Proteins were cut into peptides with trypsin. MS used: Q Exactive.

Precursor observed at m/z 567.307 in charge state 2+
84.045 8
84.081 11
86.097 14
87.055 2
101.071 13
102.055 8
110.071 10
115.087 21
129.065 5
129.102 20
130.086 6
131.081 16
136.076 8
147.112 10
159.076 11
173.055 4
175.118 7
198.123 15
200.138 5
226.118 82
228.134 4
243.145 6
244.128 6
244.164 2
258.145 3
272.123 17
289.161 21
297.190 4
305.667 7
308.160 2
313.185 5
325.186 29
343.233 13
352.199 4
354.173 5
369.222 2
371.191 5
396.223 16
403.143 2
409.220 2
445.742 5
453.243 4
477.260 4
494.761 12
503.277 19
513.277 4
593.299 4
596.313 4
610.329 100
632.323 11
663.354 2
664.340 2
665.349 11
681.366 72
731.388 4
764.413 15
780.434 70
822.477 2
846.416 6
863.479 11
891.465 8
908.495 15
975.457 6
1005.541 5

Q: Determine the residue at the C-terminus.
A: R, that is, arginine.

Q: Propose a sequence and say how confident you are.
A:
- GAPQVAPSGPPR (0.99)

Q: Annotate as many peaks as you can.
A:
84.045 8 imm(Q-NH3)
84.081 11 none
86.097 14 none
87.055 2 none
101.071 13 a_2
102.055 8 none
110.071 10 none
115.087 21 none
129.065 5 b_2
129.102 20 none
130.086 6 none
131.081 16 none
136.076 8 none
147.112 10 none
159.076 11 none
173.055 4 none
175.118 7 y_1
198.123 15 a_3
200.138 5 int(QV-CO)
226.118 82 b_3
228.134 4 int(QV)
243.145 6 none
244.128 6 none
244.164 2 none
258.145 3 none
272.123 17 none
289.161 21 none
297.190 4 none
305.667 7 y_6++
308.160 2 none
313.185 5 none
325.186 29 int(PQV)
343.233 13 none
352.199 4 y_3-NH3
354.173 5 b_4
369.222 2 y_3
371.191 5 none
396.223 16 int(APQV)
403.143 2 none
409.220 2 y_4-NH3
445.742 5 y_9-H2O++
453.243 4 b_5
477.260 4 none
494.761 12 y_10-NH3++
503.277 19 y_10++
513.277 4 y_5
593.299 4 y_6-NH3
596.313 4 none
610.329 100 y_6
632.323 11 none
663.354 2 y_7-H2O
664.340 2 y_7-NH3
665.349 11 none
681.366 72 y_7
731.388 4 none
764.413 15 none
780.434 70 y_8
822.477 2 none
846.416 6 none
863.479 11 none
891.465 8 y_9-NH3
908.495 15 y_9
975.457 6 none
1005.541 5 y_10